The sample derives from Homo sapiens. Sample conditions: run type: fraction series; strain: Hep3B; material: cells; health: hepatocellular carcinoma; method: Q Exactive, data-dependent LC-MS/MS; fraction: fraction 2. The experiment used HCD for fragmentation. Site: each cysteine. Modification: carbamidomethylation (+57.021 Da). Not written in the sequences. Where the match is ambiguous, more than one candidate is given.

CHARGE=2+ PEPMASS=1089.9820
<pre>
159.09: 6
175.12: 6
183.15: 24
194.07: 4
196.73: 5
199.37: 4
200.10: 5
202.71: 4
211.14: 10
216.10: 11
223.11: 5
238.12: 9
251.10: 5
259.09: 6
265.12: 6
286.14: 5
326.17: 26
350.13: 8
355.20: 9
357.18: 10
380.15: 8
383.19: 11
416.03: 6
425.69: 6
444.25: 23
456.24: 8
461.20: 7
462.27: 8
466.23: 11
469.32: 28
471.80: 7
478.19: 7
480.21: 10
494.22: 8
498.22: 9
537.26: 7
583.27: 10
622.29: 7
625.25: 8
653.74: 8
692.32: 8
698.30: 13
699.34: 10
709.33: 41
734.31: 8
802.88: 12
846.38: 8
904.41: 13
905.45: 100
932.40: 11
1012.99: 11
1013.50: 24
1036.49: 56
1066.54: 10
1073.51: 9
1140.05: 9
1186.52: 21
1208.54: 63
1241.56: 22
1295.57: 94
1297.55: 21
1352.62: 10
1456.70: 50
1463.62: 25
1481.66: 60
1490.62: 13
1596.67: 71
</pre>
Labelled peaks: 159.09 [immonium W], 175.12 [y1], 183.15 [internal PI-CO], 211.14 [internal PI], 326.17 [internal PID], 383.19 [internal N[Deamidated]GPI], 462.27 [y4], 583.27 [b6], 622.29 [y5], 698.30 [b7], 709.33 [y6], 846.38 [y15-H2O++], 905.45 [y8], 1036.49 [y9], 1208.54 [y11], 1295.57 [y12], 1463.62 [y13-H2O], 1481.66 [y13], 1596.67 [y14]
Best match: AEN[Deamidated]GPIDWSGDMPVSCSLSR (90%)
Formula: C90H139N25O34S2 | Monoisotopic mass: 2177.9358 Da | Precursor error: +6.3 ppm | Bond coverage: 10 of 19 | From protein: Serine/threonine-protein kinase TBK1 (TBK1, Q9UHD2) | Position in protein: 252-271 | Species: Homo sapiens | Precursor neutral mass: 2177.949 Da | Residues the ladder does not order: A1-I6, G10-D11, P13-V14, S17-S19